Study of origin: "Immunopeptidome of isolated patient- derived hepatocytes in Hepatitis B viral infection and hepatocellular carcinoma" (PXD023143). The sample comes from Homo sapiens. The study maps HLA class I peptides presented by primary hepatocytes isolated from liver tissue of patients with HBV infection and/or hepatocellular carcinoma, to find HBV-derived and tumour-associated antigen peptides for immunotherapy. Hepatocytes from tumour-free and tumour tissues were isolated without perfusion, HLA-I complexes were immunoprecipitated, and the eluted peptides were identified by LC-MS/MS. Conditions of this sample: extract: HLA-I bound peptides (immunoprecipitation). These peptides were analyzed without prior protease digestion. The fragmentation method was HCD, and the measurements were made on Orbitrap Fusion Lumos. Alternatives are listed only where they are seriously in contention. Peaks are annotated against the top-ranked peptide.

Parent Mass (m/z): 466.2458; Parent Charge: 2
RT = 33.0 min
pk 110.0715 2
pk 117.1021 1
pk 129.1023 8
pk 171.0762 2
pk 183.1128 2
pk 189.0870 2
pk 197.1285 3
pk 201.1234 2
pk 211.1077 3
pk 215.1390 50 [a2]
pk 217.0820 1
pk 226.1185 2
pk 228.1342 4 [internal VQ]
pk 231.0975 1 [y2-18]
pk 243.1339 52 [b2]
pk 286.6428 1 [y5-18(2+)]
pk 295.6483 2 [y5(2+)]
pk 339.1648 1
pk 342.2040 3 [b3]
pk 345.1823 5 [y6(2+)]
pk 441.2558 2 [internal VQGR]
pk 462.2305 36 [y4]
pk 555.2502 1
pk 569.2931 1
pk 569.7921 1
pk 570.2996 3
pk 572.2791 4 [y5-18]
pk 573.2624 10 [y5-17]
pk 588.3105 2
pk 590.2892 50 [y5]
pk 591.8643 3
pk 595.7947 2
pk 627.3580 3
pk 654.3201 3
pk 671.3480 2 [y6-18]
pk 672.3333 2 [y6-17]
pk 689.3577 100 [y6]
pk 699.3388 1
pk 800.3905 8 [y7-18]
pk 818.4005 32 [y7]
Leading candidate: LEVQGRET [98%]
Calculated monoisotopic mass: 930.4771 Da; Precursor error: -0.0 ppm; Matched intensity: 88%; Bond coverage: 4 of 7; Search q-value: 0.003; Source protein: ATP synthase F(1) complex subunit beta, mitochondrial (ATP5F1B, P06576); Observed mass: 930.477 Da; Stretches of unproven order: G5-T8